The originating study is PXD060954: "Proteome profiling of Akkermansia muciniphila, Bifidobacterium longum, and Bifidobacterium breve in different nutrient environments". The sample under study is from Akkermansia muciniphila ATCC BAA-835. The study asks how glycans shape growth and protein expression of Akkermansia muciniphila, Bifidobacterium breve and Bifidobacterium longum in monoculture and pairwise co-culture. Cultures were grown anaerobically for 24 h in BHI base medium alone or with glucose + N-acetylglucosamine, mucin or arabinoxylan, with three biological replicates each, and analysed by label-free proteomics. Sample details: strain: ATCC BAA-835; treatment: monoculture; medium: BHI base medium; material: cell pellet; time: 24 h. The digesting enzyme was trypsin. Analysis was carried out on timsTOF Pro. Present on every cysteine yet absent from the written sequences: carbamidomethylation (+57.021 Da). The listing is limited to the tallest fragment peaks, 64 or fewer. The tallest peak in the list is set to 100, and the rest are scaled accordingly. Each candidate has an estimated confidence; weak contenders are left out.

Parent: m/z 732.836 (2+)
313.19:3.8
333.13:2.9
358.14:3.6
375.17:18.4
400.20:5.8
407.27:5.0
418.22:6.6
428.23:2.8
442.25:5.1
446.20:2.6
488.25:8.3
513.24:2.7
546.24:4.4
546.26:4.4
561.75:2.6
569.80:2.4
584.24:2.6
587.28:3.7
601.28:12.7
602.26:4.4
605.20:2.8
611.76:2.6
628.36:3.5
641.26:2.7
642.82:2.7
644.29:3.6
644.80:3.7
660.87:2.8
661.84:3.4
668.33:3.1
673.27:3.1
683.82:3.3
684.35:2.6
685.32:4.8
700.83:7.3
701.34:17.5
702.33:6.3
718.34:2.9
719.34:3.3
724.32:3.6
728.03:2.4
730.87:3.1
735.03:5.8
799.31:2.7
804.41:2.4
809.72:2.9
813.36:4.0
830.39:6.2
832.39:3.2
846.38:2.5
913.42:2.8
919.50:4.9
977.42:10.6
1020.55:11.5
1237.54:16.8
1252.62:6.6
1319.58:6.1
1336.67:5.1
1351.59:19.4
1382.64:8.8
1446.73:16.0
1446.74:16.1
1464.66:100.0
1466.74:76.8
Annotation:
mz,ion
358.14,b3-NH3
375.17,b3
488.25,b4
601.28,y4
702.33,y5
724.32,precursor-NH3²⁺
813.36,y6-NH3
830.39,y6
846.38,b7-H2O
977.42,y7
1237.54,y9
1351.59,y10
1464.66,precursor
Peptide: INM[+15.9949]IM[+15.9949]QTCFFK, 0.99
Elemental formula: C64H101N15O18S3 | Theoretical neutral mass: 1463.6611 Da | Matched intensity: 40% | Backbone bonds with an ion: 7 of 10 | From protein: Pyruvate flavodoxin/ferredoxin oxidoreductase domain protein (Amuc_0799, B2UQ98) | Location: 571-581 | Organism: Akkermansia muciniphila | Neutral mass: 1463.657 Da